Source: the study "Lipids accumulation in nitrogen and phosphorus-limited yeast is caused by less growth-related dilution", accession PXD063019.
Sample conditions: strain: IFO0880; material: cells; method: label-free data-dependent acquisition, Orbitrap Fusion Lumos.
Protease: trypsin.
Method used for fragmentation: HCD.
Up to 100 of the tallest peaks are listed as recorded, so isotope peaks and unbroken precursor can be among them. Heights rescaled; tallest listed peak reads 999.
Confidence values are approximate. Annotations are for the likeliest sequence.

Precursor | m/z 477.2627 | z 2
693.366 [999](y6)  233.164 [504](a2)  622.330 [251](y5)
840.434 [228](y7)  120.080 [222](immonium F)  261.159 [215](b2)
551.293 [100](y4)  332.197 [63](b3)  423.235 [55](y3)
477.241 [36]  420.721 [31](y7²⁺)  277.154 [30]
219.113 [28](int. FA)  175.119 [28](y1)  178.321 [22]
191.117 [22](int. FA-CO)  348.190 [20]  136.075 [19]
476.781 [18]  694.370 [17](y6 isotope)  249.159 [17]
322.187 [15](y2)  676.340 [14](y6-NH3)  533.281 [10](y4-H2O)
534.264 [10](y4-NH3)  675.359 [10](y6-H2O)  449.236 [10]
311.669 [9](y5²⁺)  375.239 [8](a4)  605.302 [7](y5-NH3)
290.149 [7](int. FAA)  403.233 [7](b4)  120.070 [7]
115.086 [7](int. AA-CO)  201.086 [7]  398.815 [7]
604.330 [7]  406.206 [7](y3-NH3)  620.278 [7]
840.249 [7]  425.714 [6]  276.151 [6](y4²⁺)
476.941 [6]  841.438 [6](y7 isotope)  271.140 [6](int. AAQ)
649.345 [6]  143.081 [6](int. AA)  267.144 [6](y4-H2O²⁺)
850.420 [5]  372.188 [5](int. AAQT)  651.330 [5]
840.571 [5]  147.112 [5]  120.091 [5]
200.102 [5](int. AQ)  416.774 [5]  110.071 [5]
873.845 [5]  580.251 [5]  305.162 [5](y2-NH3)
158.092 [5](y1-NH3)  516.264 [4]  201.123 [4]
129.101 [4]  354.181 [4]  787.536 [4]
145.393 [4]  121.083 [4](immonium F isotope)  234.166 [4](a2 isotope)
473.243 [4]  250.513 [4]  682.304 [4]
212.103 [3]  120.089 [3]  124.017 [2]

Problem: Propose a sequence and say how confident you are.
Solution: LFAAQTFR
Assignment confidence: near certain, 99%
Competing matches: none

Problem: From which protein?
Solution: mRNA transport regulator (Rt10032_c18g6021, A0A511KR61, Rhodotorula toruloides), residues 60 to 67; number of other genes with the same peptide: 2.

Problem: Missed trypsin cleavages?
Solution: It has none.

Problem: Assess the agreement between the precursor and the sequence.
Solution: That is an error of -2.3 ppm, since the calculated m/z is 477.2638.

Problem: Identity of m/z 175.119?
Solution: The peak at m/z 175.119 comes from y1, that is, the last residue (R), charge 1+.